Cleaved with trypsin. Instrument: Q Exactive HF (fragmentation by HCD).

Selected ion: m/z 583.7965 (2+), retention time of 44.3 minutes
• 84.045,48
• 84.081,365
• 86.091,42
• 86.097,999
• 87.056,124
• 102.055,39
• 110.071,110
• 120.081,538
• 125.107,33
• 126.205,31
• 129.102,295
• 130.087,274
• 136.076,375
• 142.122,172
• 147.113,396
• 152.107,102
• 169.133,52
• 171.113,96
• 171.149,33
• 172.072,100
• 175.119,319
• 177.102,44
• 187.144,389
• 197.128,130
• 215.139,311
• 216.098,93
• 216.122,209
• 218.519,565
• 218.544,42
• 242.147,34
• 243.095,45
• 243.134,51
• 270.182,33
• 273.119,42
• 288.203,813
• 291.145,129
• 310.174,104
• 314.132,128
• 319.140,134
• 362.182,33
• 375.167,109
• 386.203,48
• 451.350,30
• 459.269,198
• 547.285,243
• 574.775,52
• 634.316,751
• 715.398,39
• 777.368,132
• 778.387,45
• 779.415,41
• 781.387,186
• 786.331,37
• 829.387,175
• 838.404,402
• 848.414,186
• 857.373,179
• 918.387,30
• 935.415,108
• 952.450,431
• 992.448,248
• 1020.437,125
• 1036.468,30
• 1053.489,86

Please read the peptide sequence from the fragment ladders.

In neutral form, the 2+ precursor at m/z 583.7965 has a mass of 1165.578 Da.

y series (read from the C-terminus; start 19.018, water plus a proton):
y1 175.119: +156.101 = R
y2 288.203: +113.084 = L/I
y? 547.285: +259.082 = a gap, perhaps C(+57.02) + V, or M + Q
y? 634.316: +87.031 = S
y? 781.387: +147.071 = F
y? 838.404: +57.017 = G
y? 952.450: +114.046 = N
y? 1053.489: +101.039 = T
Difference between MH+ and the last y ion: 113.10 = L/I

b ions: N-terminus first, starting mass one proton (1.007):
b2 215.139: +214.132 = a gap, perhaps L/I + T
b4 386.203: +171.064 = a gap, perhaps G + N

Putting the steps together: LTNGFS(259.082 Da)LR. This is not a full sequence. L stands for leucine or isoleucine, which have the same mass.

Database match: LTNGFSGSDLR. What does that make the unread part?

GSD accounts for the 259.082 gap (calc. 259.080).
Whole peptide: calculated 1165.573 Da, measured 1165.578.

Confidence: firm, 99%
Peaks accounted for:
175.119 → y1
288.203 → y2
547.285 → y5
634.316 → y6
781.387 → y7
838.404 → y8
952.450 → y9
1053.489 → y10
215.139 → b2
386.203 → b4
935.415 → y9-NH3
1036.468 → y10-NH3
197.128 → b2-H2O
187.144 → a2
172.072 → internal-NG
216.098 → internal-TN
273.119 → internal-TNG
319.140 → internal-NGF
86.097 → imm L/I
87.056 → imm N
120.081 → imm F